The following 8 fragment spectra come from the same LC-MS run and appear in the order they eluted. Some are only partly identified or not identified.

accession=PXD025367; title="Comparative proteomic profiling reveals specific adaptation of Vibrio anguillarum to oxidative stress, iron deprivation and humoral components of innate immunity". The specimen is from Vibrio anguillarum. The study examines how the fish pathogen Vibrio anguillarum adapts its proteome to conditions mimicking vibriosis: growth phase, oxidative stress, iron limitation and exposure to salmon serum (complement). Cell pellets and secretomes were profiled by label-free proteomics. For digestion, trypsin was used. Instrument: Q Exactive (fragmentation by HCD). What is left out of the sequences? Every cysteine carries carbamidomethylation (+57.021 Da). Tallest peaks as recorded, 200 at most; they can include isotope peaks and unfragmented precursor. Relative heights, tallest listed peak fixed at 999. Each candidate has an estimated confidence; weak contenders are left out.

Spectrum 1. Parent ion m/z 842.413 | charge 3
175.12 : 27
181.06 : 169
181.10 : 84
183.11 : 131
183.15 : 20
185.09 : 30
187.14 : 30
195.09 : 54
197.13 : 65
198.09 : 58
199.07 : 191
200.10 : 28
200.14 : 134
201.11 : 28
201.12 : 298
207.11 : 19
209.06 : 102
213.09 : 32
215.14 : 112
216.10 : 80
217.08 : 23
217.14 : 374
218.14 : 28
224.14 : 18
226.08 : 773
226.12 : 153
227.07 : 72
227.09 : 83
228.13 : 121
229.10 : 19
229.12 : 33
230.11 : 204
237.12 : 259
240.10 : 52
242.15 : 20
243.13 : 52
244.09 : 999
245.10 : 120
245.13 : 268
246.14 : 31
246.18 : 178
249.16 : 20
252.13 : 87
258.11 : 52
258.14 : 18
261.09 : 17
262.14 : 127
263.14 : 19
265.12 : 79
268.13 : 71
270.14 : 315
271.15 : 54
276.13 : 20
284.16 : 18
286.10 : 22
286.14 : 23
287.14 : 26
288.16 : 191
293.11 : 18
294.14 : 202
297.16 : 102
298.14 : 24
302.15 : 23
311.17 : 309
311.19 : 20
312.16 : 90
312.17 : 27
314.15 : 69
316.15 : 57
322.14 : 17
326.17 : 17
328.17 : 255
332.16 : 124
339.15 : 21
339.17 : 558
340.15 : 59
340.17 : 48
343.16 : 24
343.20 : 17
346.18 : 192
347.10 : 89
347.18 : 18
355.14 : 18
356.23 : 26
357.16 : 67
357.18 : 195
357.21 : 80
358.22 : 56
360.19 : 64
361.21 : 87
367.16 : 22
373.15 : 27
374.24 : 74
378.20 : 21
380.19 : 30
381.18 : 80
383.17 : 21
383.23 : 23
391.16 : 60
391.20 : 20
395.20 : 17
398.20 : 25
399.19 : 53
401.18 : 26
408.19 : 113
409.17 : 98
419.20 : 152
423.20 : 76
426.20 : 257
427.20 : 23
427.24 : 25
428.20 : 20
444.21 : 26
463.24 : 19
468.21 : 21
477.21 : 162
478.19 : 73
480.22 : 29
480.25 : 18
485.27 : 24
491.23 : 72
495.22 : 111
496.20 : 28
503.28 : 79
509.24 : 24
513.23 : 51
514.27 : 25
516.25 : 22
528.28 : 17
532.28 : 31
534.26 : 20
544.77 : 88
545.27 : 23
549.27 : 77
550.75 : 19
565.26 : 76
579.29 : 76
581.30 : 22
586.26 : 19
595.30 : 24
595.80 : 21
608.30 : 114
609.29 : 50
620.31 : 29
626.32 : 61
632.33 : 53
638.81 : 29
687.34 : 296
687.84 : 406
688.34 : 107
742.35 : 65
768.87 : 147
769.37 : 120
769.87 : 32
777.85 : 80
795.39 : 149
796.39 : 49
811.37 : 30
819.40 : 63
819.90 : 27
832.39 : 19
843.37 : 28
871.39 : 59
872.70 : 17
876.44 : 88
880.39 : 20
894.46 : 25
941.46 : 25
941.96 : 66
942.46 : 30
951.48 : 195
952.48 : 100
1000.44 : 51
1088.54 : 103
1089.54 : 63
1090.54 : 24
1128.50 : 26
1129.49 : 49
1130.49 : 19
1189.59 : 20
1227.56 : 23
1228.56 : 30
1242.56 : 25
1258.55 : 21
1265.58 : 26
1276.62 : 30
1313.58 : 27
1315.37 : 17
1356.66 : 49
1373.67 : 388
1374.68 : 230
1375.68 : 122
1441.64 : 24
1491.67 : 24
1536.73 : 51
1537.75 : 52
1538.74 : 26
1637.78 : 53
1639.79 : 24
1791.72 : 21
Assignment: ENLSSIMITYPSTHGVYEEQVK
ID confidence: 99%
Also possible: -
Mods: none | Chemical formula: C111H173N27O38S | Cleavages seen: 17 of 21 | Measured neutral mass: 2524.217 Da
Ion assignments:
  246.18 y2
  374.24 y3
  503.28 y4
  632.33 y5
  795.39 y6
  894.46 y7
  951.48 y8
  1088.54 y9
  544.77 y9++
  1189.59 y10
  595.30 y10++
  1276.62 y11
  638.81 y11++
  1373.67 y12
  687.34 y12++
  1536.73 y13
  768.87 y13++
  1637.78 y14
  819.40 y14++
  941.46 y16++
  244.09 b2
  357.18 b3
  444.21 b4
  356.23 y3-H2O
  357.21 y3-NH3
  485.27 y4-H2O
  226.08 b2-H2O
  227.07 b2-NH3
  339.17 b3-H2O
  340.15 b3-NH3
  426.20 b4-H2O
  513.23 b5-H2O
  626.32 b6-H2O
  216.10 a2
  268.13 int. PST-H2O
  270.14 int. LSS-H2O
  286.14 int. PST
  288.16 int. LSS
  314.15 int. SIM-H2O
  328.17 int. MIT-H2O
  332.16 int. SIM
  346.18 int. MIT
  358.22 int. IMI
  360.19 int. ITY-H2O
  378.20 int. ITY
  395.20 int. THGV
  419.20 int. SSIM
  423.20 int. PSTH
  480.22 int. PSTHG
  509.24 int. MITY
  579.29 int. PSTHGV
  227.09 b2-H2O iso1
  271.15 int. LSS-H2O iso1
  340.17 b3-H2O iso1
  347.18 int. MIT iso1
  427.20 b4-H2O iso1
  545.27 y9++ iso1
  595.80 y10++ iso1
  687.84 y12++ iso1
  688.34 y12++ iso2
  769.37 y13++ iso1
  769.87 y13++ iso2
  796.39 y6 iso1
  819.90 y14++ iso1
  952.48 y8 iso1
  1089.54 y9 iso1
  1090.54 y9 iso2
  1374.68 y12 iso1
  1375.68 y12 iso2
Likely interfering peptide: M[+15.9949]PQASFQEMAGMVDK, charge 2, m/z 843.37; its peaks: b2 245.10, y2 262.14, y3 361.21, b3 373.15, y5 549.27, y6 620.31, y8 880.39, y12 1313.58, y13 1441.64

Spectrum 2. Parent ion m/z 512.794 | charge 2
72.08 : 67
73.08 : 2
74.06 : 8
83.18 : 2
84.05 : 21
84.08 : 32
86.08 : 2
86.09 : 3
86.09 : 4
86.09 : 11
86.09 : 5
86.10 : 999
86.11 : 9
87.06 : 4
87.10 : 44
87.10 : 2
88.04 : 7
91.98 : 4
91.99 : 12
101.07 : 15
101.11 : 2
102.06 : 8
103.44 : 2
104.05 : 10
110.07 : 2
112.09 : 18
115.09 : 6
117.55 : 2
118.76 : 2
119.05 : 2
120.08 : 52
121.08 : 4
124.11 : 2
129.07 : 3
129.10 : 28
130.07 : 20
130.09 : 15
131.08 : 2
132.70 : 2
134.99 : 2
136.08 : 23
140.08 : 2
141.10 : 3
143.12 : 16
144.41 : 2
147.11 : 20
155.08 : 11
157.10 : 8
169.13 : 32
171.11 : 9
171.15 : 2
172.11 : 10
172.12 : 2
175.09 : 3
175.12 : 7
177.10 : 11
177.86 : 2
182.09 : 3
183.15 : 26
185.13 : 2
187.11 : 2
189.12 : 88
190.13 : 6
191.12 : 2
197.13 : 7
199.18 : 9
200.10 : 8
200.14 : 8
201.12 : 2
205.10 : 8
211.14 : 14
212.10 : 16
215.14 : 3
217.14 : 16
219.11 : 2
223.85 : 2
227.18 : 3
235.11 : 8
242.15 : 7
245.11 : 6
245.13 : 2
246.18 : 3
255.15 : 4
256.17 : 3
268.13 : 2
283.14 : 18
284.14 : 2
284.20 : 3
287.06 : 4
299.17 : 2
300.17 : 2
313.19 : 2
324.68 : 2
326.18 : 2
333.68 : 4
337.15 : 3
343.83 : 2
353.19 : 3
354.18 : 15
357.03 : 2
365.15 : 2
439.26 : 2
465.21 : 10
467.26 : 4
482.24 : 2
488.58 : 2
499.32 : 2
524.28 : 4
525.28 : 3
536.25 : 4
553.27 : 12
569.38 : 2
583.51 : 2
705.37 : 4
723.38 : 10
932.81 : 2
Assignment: QAPNAALGLLG
ID confidence: 60%
Also possible: -
Measured neutral mass: 1023.573 Da
Ion assignments:
  189.12 y2
  200.10 b2
  482.24 b5
  553.27 b6
  723.38 b8
  171.11 y2-H2O
  284.20 y3-H2O
  182.09 b2-H2O
  465.21 b5-NH3
  536.25 b6-NH3
  705.37 b8-H2O
  101.07 a1
  172.11 a2
  525.28 a6
  185.13 int. AL
  199.18 int. LL-CO
  212.10 int. PN
  227.18 int. LL
  242.15 int. ALG
  256.17 int. AAL
  283.14 int. APN
  313.19 int. AALG
  354.18 int. APNA
  467.26 int. PNAAL
  524.28 int. PNAALG
  84.05 Q-NH3 immonium
  86.10 L/I immonium
  87.06 N immonium
  87.10 L/I immonium iso1
  172.12 y2-H2O iso1
  190.13 y2 iso1
  284.14 int. APN iso1

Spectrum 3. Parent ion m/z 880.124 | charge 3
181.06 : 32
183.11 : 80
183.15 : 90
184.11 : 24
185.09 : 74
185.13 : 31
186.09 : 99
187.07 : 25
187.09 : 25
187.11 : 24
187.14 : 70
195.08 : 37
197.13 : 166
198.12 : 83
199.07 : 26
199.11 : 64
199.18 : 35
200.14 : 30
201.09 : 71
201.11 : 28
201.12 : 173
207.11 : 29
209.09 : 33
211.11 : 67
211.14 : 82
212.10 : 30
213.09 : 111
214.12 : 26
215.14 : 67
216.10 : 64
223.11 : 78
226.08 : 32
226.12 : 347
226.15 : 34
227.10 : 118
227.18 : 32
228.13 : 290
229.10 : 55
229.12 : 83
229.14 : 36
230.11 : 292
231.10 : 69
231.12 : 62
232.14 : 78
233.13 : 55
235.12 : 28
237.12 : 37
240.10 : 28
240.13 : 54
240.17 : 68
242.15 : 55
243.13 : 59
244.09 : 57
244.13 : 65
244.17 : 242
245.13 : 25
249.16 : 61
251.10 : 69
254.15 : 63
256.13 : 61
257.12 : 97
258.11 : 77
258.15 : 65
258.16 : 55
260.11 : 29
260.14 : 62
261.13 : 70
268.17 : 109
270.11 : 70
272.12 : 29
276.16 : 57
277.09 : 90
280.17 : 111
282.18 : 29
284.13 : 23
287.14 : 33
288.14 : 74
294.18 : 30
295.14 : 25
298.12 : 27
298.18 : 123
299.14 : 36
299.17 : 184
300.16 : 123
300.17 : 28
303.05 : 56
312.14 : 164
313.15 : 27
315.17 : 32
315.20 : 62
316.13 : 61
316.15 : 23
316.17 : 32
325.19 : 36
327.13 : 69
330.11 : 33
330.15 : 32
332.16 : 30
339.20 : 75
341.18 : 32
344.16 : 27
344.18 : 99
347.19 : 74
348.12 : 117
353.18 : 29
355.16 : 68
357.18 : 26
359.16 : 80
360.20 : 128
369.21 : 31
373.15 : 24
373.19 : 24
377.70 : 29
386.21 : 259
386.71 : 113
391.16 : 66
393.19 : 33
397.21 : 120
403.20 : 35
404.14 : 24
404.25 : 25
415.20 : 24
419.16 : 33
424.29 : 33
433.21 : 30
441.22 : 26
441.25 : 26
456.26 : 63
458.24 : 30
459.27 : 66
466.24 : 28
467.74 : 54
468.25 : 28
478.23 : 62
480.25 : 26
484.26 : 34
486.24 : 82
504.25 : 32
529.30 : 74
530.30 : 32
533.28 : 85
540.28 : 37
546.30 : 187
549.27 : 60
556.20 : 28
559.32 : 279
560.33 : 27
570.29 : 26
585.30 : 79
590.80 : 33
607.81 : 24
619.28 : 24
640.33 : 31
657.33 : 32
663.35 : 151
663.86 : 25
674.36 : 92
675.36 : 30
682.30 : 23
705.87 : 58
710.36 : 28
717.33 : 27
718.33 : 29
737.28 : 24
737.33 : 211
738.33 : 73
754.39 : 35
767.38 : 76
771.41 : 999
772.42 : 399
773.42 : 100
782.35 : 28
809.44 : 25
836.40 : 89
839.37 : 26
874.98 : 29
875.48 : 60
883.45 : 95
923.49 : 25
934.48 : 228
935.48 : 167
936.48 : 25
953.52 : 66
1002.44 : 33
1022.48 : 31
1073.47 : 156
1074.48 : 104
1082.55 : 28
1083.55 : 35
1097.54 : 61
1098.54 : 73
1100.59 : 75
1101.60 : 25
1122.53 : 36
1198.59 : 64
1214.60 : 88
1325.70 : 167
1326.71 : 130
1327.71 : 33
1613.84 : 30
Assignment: LNAAAEM[+15.9949]IPVTWPQFGSIHPFAPK
ID confidence: 90%
Also possible: -
Mods: oxidation on M7 | Chemical formula: C124H184N30O32S | Cleavages seen: 9 of 23 | Measured neutral mass: 2637.350 Da
Ion assignments:
  244.17 y2
  315.20 y3
  559.32 y5
  280.17 y5++
  953.52 y9
  1100.59 y10
  1325.70 y12
  663.35 y12++
  228.13 b2
  299.17 b3
  441.25 b5
  226.15 y2-H2O
  298.18 y3-NH3
  211.11 b2-NH3
  353.18 b4-NH3
  200.14 a2
  229.14 b2 iso1
  300.17 b3 iso1
  560.33 y5 iso1
  663.86 y12++ iso1
  1101.60 y10 iso1
  1326.71 y12 iso1
  1327.71 y12 iso2

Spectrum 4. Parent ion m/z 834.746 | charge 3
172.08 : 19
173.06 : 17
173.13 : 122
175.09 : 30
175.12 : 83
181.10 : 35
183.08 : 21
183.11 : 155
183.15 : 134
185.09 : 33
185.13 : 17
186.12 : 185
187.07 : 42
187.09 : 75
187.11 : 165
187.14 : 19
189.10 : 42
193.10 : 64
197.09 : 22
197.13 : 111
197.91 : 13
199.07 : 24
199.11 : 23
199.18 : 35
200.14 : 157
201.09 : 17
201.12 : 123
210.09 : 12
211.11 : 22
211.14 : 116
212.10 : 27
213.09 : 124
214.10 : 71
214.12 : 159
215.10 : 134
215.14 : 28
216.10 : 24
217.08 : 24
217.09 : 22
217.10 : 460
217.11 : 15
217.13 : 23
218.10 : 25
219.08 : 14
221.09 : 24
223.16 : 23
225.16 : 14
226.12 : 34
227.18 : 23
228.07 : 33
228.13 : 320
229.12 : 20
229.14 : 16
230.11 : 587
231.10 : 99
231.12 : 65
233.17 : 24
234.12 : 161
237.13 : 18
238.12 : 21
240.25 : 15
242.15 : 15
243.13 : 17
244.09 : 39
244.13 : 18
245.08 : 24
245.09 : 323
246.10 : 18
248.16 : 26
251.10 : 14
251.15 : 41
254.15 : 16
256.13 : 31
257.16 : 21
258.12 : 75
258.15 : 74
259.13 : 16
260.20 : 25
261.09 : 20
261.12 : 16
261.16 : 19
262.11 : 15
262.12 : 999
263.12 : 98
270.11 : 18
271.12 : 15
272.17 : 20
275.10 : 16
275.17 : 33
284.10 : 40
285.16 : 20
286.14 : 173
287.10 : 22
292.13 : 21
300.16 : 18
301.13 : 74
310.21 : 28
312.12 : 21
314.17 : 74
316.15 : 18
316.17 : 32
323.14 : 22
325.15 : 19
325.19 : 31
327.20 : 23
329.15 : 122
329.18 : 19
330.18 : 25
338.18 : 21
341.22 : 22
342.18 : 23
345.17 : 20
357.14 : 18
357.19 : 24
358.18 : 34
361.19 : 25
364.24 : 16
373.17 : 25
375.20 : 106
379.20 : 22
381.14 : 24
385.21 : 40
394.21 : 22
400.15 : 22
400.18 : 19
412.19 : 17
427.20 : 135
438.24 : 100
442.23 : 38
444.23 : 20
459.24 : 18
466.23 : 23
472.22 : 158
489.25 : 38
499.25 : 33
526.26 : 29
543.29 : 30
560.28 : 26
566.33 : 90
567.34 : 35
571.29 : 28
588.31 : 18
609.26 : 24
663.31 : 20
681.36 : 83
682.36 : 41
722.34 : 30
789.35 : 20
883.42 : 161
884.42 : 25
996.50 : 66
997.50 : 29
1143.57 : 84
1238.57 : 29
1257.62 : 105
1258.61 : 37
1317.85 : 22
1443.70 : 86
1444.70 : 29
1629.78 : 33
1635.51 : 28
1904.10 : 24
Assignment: FNLNVDVAWWNFLSDDKYQK
ID confidence: 99%
Also possible: -
Mods: none | Chemical formula: C118H164N28O33 | Cleavages seen: 13 of 19 | Measured neutral mass: 2501.216 Da
Ion assignments:
  275.17 y2
  438.24 y3
  566.33 y4
  681.36 y5
  883.42 y7
  996.50 y8
  1143.57 y9
  1257.62 y10
  1443.70 y11
  1629.78 y12
  262.12 b2
  375.20 b3
  489.25 b4
  257.16 y2-H2O
  258.15 y2-NH3
  211.11 y3-NH3++
  245.09 b2-NH3
  357.19 b3-H2O
  358.18 b3-NH3
  472.22 b4-NH3
  571.29 b5-NH3
  234.12 a2
  286.14 int. DVA
  314.17 int. VDV
  316.15 int. LSD
  327.20 int. LNV
  329.15 int. NVD
  342.18 int. NLN
  385.21 int. VDVA
  442.23 int. LNVD
  246.10 b2-NH3 iso1
  263.12 b2 iso1
  567.34 y4 iso1
  682.36 y5 iso1
  884.42 y7 iso1
  997.50 y8 iso1
  1258.61 y10 iso1
  1444.70 y11 iso1

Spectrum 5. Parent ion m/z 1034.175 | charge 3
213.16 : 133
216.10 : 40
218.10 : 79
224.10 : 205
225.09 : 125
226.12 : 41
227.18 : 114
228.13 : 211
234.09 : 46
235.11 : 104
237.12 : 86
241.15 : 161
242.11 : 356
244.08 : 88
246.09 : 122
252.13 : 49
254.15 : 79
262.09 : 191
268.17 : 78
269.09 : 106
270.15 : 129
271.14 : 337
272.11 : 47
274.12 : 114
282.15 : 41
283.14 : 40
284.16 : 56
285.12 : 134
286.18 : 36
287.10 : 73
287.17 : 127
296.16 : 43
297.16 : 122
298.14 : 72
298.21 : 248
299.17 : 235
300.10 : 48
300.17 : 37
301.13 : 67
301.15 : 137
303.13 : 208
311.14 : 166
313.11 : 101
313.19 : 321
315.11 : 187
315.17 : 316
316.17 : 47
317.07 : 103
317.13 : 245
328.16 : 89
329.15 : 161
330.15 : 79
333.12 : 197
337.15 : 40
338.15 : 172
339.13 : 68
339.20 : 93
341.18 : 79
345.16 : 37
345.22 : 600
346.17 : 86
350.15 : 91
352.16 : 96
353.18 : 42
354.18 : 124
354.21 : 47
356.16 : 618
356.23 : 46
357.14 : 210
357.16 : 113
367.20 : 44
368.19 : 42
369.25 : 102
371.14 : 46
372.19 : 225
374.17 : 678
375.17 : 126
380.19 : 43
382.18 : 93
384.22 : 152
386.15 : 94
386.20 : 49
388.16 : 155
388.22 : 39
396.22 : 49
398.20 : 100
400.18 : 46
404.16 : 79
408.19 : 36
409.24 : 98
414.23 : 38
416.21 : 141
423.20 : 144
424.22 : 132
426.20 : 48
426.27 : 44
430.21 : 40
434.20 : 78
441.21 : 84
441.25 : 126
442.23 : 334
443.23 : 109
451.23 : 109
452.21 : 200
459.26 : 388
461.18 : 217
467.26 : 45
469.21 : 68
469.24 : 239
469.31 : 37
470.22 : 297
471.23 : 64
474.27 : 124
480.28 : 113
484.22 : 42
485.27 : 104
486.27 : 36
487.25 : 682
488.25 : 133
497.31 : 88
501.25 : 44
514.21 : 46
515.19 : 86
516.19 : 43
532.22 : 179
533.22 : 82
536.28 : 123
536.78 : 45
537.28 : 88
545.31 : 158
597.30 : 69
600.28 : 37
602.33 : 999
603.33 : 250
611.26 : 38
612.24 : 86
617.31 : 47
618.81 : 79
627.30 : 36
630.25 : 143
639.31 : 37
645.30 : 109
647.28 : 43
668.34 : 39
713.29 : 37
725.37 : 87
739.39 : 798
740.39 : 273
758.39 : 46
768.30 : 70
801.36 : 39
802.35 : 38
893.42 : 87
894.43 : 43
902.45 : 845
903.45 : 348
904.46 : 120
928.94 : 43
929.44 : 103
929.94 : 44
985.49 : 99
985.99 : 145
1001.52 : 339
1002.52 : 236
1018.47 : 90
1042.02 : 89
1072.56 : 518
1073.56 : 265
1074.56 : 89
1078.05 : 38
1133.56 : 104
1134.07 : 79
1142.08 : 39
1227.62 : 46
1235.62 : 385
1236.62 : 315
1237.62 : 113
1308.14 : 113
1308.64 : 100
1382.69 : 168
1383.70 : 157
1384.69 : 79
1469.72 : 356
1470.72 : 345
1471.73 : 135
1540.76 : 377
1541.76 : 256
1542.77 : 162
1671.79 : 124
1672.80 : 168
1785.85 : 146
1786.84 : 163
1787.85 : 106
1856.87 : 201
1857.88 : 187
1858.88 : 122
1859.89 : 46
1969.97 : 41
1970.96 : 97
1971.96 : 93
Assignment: ATSNICTAQALLANMASFYAVYHGAEGLR
ID confidence: 99%
Also possible: -
Mods: only the fixed ones | Chemical formula: C135H210N38O42S2 | Cleavages seen: 20 of 28 | Measured neutral mass: 3099.503 Da
Ion assignments:
  345.22 y3
  474.27 y4
  545.31 y5
  602.33 y6
  739.39 y7
  902.45 y8
  1001.52 y9
  1072.56 y10
  1235.62 y11
  1382.69 y12
  1469.72 y13
  1540.76 y14
  1671.79 y15
  1785.85 y16
  893.42 y16++
  1856.87 y17
  928.94 y17++
  1969.97 y18
  985.49 y18++
  1042.02 y19++
  1227.62 y23++
  374.17 b4
  487.25 b5
  647.28 b6
  1018.47 b10
  242.11 b3-H2O
  356.16 b4-H2O
  357.14 b4-NH3
  469.24 b5-H2O
  470.22 b5-NH3
  630.25 b6-NH3
  801.36 b8-H2O
  802.35 b8-NH3
  346.17 a4
  459.26 a5
  218.10 int. NM-CO
  227.18 int. LL
  228.13 int. NI
  234.09 int. CT-CO
  235.11 int. SF
  244.08 int. CT-H2O
  246.09 int. NM
  262.09 int. CT
  271.14 int. AQA
  274.12 int. IC
  283.14 int. TAQ-H2O
  285.12 int. TSN-H2O
  297.16 int. SNI-H2O
  298.21 int. ALL
  299.17 int. LAN
  301.13 int. YH
  301.15 int. TAQ
  303.13 int. TSN
  313.19 int. QAL
  315.11 int. CTA-H2O
  315.17 int. SNI
  317.13 int. ANM
  333.12 int. CTA
  357.16 int. ICT-H2O
  369.25 int. ALLA
  372.19 int. TAQA
  375.17 int. ICT
  382.18 int. FYA
  384.22 int. AQAL
  388.16 int. NIC
  404.16 int. NMAS
  416.21 int. TSNI
  426.27 int. QALL
  430.21 int. LANM
  461.18 int. CTAQ
  469.21 int. ASFY
  300.17 int. LAN iso1
  316.17 int. SNI iso1
  471.23 b5-NH3 iso1
  488.25 b5 iso1
  603.33 y6 iso1
  740.39 y7 iso1
  903.45 y8 iso1
  904.46 y8 iso2
  985.99 y18++ iso1
  1002.52 y9 iso1
  1073.56 y10 iso1
  1074.56 y10 iso2
  1236.62 y11 iso1
  1237.62 y11 iso2
  1383.70 y12 iso1
  1384.69 y12 iso2
  1470.72 y13 iso1
  1471.73 y13 iso2
  1541.76 y14 iso1
  1542.77 y14 iso2
  1672.80 y15 iso1
  1786.84 y16 iso1
  1787.85 y16 iso2
  1857.88 y17 iso1
  1858.88 y17 iso2
  1859.89 y17 iso3

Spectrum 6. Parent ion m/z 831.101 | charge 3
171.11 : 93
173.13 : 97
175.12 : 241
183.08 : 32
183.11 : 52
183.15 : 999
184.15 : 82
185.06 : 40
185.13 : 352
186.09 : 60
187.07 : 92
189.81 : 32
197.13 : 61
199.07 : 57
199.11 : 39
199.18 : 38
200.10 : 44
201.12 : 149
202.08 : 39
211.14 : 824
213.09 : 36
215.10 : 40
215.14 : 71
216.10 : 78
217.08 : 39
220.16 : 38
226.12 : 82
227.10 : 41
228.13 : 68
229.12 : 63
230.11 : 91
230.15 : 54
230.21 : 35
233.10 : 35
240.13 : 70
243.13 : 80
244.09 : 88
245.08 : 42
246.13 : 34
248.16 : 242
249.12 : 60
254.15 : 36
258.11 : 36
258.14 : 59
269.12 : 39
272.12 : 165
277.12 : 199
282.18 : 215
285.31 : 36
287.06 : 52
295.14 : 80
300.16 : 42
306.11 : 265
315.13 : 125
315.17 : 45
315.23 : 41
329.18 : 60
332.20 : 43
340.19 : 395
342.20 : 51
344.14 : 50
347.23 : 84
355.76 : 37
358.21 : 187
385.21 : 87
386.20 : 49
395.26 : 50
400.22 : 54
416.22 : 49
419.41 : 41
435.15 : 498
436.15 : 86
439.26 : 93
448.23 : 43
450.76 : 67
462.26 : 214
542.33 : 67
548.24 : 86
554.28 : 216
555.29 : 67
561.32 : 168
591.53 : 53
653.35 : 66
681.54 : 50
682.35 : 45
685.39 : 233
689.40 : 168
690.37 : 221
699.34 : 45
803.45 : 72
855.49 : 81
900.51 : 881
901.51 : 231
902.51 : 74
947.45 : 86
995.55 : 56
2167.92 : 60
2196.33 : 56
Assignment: IAPIFFNTMEDAGALPIEVDVTK
ID confidence: 99%
Also possible: -
Mods: none | Chemical formula: C114H179N25O35S | Cleavages seen: 12 of 22 | Measured neutral mass: 2490.281 Da
Ion assignments:
  248.16 y2
  347.23 y3
  462.26 y4
  561.32 y5
  690.37 y6
  900.51 y8
  450.76 y8++
  185.13 b2
  282.18 b3
  395.26 b4
  542.33 b5
  689.40 b6
  803.45 b7
  230.15 y2-H2O
  200.10 int. AGA
  244.09 int. DAG
  315.13 int. DAGA
  340.19 int. PIE
  342.20 int. IEV
  344.14 int. EVD
  358.21 int. PIF
  439.26 int. PIEV
  554.28 int. PIEVD
  653.35 int. PIEVDV
  555.29 int. PIEVD iso1
  901.51 y8 iso1
  902.51 y8 iso2

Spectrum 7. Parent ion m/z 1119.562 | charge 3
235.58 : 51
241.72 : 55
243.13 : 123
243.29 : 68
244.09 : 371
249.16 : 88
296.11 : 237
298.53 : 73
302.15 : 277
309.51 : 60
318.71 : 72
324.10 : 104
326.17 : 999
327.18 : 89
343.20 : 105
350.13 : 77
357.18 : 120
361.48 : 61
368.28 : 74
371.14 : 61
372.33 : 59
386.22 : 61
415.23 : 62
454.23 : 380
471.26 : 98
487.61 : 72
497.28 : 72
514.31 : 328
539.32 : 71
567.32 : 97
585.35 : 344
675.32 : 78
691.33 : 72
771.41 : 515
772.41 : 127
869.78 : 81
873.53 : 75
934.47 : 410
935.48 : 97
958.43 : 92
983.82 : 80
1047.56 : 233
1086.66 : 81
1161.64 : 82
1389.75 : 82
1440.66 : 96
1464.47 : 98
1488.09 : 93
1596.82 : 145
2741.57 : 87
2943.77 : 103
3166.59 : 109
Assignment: GFPIDQLANNADYLEVCYILLYGEAPNRK
ID confidence: 90%
Also possible: -
Mods: only the fixed ones | Chemical formula: C152H230N38O46S | Cleavages seen: 8 of 28 | Measured neutral mass: 3355.664 Da
Ion assignments:
  514.31 y4
  585.35 y5
  934.47 y8
  1047.56 y9
  1596.82 y13
  302.15 b3
  415.23 b4
  771.41 b7
  497.28 y4-NH3
  326.17 int. PID
  350.13 int. ADY
  357.18 int. IDQ
  454.23 int. PIDQ
  567.32 int. PIDQL
  327.18 int. PID iso1
  772.41 b7 iso1
  935.48 y8 iso1

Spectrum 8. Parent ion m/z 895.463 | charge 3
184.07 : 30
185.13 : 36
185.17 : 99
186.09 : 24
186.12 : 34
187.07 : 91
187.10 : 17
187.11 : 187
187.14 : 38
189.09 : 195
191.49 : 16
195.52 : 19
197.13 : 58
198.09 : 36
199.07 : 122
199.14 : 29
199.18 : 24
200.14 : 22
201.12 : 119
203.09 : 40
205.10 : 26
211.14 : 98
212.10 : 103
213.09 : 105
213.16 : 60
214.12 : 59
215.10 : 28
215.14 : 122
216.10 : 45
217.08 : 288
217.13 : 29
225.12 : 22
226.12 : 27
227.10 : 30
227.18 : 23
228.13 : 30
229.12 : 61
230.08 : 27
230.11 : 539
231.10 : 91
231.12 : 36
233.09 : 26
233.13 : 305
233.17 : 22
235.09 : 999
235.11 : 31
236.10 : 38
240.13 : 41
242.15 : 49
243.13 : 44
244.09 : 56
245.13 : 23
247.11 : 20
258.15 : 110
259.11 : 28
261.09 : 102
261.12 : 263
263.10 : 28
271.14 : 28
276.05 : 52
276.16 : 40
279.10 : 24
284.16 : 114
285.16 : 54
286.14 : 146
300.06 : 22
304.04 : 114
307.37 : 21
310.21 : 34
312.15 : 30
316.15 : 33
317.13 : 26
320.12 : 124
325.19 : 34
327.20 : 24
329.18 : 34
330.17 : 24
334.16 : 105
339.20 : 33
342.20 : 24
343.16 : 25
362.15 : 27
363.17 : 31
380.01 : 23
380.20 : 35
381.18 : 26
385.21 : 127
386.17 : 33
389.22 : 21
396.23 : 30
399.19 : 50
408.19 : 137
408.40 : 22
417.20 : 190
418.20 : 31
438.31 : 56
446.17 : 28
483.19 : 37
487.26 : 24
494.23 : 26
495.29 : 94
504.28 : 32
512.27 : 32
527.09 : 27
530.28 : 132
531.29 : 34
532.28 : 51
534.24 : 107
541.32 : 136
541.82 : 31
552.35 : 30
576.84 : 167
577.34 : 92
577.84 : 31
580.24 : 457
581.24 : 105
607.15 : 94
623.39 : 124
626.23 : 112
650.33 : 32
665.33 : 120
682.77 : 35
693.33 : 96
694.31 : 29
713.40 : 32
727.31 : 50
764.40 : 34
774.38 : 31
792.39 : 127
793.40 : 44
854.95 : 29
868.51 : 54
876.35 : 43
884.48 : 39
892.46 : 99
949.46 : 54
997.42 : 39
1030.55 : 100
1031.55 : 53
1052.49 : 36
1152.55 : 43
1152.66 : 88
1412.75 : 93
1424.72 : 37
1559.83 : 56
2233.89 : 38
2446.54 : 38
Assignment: STLDIKPIVNAMEFPYFGDLVVSE
ID confidence: 90%
Also possible: -
Mods: none | Chemical formula: C124H190N26O38S | Cleavages seen: 10 of 23 | Measured neutral mass: 2683.367 Da
Ion assignments:
  235.09 y2
  334.16 y3
  189.09 b2
  417.20 b4
  530.28 b5
  868.51 b8
  541.32 b10++
  1152.66 b11
  576.84 b11++
  1412.75 b13
  1559.83 b14
  217.08 y2-H2O
  316.15 y3-H2O
  284.16 b3-H2O
  399.19 b4-H2O
  512.27 b5-H2O
  285.16 int. VNA
  286.14 int. GDL
  310.21 int. PIV
  312.15 int. TLD-H2O
  317.13 int. NAM
  320.12 int. FGD
  327.20 int. IVN
  330.17 int. TLD
  342.20 int. LDI
  385.21 int. GDLV
  408.19 int. FPY
  438.31 int. KPIV
  446.17 int. NAME
  495.29 int. PIVNA
  580.24 int. PYFGD
  693.33 int. PYFGDL
  236.10 y2 iso1
  418.20 b4 iso1
  531.29 b5 iso1
  541.82 b10++ iso1
  577.34 b11++ iso1
  577.84 b11++ iso2
  581.24 int. PYFGD iso1